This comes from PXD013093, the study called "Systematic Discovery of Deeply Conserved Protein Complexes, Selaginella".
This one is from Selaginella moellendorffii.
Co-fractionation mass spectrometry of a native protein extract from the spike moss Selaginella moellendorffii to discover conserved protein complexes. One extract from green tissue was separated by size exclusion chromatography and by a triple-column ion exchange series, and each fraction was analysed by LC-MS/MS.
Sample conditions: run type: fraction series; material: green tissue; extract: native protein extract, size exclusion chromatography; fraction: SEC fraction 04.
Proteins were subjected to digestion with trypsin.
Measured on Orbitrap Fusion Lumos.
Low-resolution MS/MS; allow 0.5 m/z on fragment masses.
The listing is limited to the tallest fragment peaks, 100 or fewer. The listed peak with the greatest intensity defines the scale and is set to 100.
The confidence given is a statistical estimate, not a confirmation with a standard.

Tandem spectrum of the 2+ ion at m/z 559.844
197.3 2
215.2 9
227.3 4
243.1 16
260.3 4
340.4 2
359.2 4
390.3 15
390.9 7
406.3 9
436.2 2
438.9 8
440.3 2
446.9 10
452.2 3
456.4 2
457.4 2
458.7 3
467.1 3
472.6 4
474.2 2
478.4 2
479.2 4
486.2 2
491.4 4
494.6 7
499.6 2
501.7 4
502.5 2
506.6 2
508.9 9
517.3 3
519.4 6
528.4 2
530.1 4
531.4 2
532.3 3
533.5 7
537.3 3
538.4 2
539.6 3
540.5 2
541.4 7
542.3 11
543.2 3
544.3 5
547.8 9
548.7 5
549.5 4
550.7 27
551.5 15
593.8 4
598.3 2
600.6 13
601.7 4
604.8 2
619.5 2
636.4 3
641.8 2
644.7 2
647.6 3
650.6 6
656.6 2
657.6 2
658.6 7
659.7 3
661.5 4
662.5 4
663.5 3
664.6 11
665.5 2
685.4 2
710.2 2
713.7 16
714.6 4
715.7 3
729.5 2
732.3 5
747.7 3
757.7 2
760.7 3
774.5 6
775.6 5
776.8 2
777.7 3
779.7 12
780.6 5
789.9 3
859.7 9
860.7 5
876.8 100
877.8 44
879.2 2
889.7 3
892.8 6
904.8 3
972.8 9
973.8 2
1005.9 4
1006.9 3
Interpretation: LEYLQIVLK (75%); LEYLQLVLK (20%)
Neutral mass: 1117.673 Da
Ion assignments under the best match: 215.2 = a2, 243.1 = b2, 260.3 = y2, 406.3 = b3, 472.6 = y4, 519.4 = b4, 600.6 = y5, 601.7 = y5 13C, 647.6 = b5, 713.7 = y6, 714.6 = y6 13C, 760.7 = b6, 859.7 = b7, 860.7 = b7 13C, 876.8 = y7, 877.8 = y7 13C, 972.8 = b8, 973.8 = b8 13C, 1005.9 = y8, 1006.9 = y8 13C